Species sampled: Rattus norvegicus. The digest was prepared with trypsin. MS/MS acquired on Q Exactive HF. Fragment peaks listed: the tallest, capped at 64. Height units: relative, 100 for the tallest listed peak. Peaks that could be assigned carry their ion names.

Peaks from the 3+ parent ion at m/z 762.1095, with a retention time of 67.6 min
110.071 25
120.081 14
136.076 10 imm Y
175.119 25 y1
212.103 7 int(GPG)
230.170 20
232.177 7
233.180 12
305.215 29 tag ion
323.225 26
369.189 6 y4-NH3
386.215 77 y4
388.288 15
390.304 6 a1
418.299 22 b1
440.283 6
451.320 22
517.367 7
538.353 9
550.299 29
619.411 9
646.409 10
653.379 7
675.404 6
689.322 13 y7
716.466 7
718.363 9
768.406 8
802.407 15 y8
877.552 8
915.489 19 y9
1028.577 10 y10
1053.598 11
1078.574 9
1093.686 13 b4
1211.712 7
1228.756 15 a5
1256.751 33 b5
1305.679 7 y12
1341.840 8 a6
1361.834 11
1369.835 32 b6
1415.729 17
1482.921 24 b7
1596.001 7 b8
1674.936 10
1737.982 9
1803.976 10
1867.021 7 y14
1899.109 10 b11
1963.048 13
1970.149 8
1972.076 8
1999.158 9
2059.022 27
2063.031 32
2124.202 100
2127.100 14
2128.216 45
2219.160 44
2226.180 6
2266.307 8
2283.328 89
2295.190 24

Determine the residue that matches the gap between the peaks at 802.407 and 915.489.
The residue matching the gap of 113.082 is leucine or isoleucine (L/I), residue mass 113.084.

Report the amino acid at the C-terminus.
R, that is, arginine.

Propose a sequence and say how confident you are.
[+304.2071]-LK[+304.2071]ENYILLSTDGPGR
Reliability: firm
Other possibilities: n/a